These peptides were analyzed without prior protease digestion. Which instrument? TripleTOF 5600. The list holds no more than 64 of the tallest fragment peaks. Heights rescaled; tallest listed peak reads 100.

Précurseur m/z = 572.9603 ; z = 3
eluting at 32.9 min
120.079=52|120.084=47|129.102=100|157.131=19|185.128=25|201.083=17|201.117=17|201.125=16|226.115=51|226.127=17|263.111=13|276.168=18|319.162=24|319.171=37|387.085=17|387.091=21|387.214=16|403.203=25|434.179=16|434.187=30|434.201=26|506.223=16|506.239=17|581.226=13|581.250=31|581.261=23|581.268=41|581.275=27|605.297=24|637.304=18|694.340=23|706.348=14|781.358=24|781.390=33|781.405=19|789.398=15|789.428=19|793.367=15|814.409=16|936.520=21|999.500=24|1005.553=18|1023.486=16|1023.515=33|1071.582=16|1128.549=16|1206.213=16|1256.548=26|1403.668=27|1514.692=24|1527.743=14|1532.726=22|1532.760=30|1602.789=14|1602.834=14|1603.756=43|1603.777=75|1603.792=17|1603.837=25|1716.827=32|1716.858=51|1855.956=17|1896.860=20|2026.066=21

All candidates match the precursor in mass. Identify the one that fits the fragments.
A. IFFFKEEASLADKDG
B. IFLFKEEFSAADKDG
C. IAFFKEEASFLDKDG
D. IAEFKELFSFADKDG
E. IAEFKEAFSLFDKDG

IAEFKEAFSLFDKDG, option E.

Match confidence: 0.99
Ion assignments: 319.162 -> y3, 434.187 -> y4, 581.261 -> y5, 694.340 -> y6, 781.358 -> y7, 999.500 -> y9, 1128.549 -> y10, 1403.668 -> y12, 1532.726 -> y13, 1603.756 -> y14, 185.128 -> b2, 789.428 -> b7, 1023.515 -> b9, 1514.692 -> y13-H2O, 793.367 -> y14-H2O(2+), 157.131 -> a2, 1716.858 -> prec, 506.223 -> internal FDKD, 120.079 -> Imm-F